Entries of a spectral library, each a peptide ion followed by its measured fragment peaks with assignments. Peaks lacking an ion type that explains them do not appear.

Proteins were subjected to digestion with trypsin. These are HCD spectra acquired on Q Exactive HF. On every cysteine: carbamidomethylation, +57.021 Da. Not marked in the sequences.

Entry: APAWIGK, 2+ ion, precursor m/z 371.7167
m=129.102 i=30 "y1-H2O"
m=130.086 i=14 "y1-NH3"
m=141.102 i=52 "a2"
m=147.113 i=19 "y1"
m=159.092 i=16 "immonium W"
m=169.097 i=33 "b2"
m=186.124 i=7 "y2-H2O"
m=187.107 i=4 "y2-NH3"
m=204.135 i=39 "y2"
m=240.134 i=4 "b3"
m=317.219 i=28 "y3"
m=336.197 i=100 "y6^2"
m=355.175 i=19 "internal PAW"
m=428.229 i=3 "internal AWIG"
m=468.260 i=6 "internal PAWI"
m=503.299 i=26 "y4"
m=574.335 i=56 "y5"
m=671.385 i=15 "y6"
Match probability: 99%

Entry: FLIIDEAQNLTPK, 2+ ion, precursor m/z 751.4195
m=120.081 i=52 "immonium F"
m=129.102 i=6 "y1-H2O"
m=147.113 i=10 "y1"
m=199.180 i=21 "internal LI-CO"
m=227.175 i=4 "internal LI"
m=233.165 i=73 "a2"
m=244.165 i=31 "y2"
m=245.075 i=4 "internal DE"
m=261.159 i=100 "b2"
m=345.213 i=21 "y3"
m=374.242 i=18 "b3"
m=572.342 i=5 "y5"
m=771.432 i=12 "y7"
m=900.472 i=5 "y8"
m=1015.506 i=39 "y9"
m=1128.591 i=42 "y10"
m=1241.667 i=15 "y11"
Match probability: 99%

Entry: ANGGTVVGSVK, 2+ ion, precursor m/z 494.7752
m=129.102 i=89 "y1-H2O"
m=130.086 i=13 "y1-NH3"
m=147.113 i=62 "y1"
m=158.092 i=17 "a2"
m=169.061 i=61 "b2-NH3"
m=186.087 i=88 "b2"
m=390.235 i=60 "y4"
m=459.264 i=53 "y10^2"
m=489.302 i=76 "y5"
m=588.374 i=29 "y6"
m=746.443 i=19 "y8"
m=803.470 i=100 "y9"
Match probability: 99%

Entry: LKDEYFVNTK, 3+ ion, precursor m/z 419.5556
m=102.055 i=22 "immonium E"
m=120.081 i=100 "immonium F"
m=129.102 i=62 "y1-H2O"
m=130.086 i=21 "y1-NH3"
m=136.076 i=61 "immonium Y"
m=147.113 i=33 "y1"
m=173.092 i=5 "y3-NH3^2"
m=214.119 i=7 "internal VN"
m=216.097 i=6 "internal NT"
m=217.082 i=8 "internal DE-CO"
m=219.149 i=8 "internal FV-CO"
m=230.149 i=6 "y2-H2O"
m=245.076 i=10 "internal DE"
m=247.143 i=6 "internal FV"
m=248.161 i=22 "y2"
m=315.167 i=6 "internal VNT"
m=345.179 i=17 "y3-NH3"
m=362.204 i=30 "y3"
m=408.140 i=7 "internal DEY"
m=461.272 i=40 "y4"
m=486.255 i=5 "b4"
m=608.339 i=19 "y5"
m=649.320 i=8 "b5"
Match probability: 99%

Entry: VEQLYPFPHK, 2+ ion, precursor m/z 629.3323
m=101.071 i=36 "immonium Q"
m=102.055 i=11 "immonium E"
m=120.081 i=31 "immonium F"
m=129.102 i=100 "y1-H2O"
m=130.086 i=19 "y1-NH3"
m=136.076 i=81 "immonium Y"
m=147.113 i=31 "y1"
m=201.124 i=56 "a2"
m=229.118 i=34 "b2"
m=235.118 i=21 "internal PH"
m=258.108 i=8 "internal EQ"
m=284.169 i=8 "y2"
m=357.174 i=39 "b3"
m=363.214 i=7 "y3-H2O"
m=381.224 i=70 "y3"
m=470.256 i=6 "b4"
m=506.771 i=8 "y8-NH3^2"
m=625.342 i=60 "y5"
m=788.407 i=24 "y6"
m=901.487 i=11 "y7"
m=1012.518 i=8 "y8-NH3"
Match probability: 99%